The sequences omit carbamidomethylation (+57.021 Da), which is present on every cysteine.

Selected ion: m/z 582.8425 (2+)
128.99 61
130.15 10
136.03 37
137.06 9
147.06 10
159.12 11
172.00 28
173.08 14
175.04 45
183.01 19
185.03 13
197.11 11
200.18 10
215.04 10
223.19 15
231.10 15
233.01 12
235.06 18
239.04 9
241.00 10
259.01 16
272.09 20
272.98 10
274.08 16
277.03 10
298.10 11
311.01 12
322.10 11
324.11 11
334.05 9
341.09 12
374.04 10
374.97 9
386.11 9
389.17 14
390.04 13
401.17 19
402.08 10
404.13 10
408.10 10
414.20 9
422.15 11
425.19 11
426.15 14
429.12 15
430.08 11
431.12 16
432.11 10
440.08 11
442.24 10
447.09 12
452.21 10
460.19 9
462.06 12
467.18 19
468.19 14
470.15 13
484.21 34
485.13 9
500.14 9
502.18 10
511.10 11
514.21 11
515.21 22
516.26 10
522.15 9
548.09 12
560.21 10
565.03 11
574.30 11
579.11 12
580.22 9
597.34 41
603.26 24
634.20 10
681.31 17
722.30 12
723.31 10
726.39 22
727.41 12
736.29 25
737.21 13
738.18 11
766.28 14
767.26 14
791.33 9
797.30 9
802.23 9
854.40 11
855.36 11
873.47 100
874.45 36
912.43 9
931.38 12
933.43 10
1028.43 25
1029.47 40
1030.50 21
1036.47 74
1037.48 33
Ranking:
1) KYFEIPLVR, probability 0.99
Modified residues: none
Elemental formula: C57H89N13O13
Theoretical neutral mass: 1163.6703 Da
Mass error: +0.1 ppm
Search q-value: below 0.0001
Precursor neutral mass: 1163.670 Da
Order not shown by the fragments: P6-V8
Assignments: imm(Y) 136.03, y1 175.04, y2 or b2-18 274.08, b3-17 422.15, y4-17 467.18, y4 484.21, y4 iso1 485.13, y5 597.34, b5 681.31, y6 726.39, y6 iso1 727.41, y7 873.47, y7 iso1 874.45, y8 1036.47, y8 iso1 1037.48

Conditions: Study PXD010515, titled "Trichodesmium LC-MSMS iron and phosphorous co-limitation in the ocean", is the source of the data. Derived from Trichodesmium erythraeum IMS101. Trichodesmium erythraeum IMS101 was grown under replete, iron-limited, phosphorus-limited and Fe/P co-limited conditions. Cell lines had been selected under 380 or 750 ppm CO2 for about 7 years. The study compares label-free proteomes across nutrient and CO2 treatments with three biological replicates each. The sample: strain: IMS101. Enzyme used for proteolysis: trypsin. Which instrument? Orbitrap Fusion. Fragment m/z values are accurate only to about 0.5.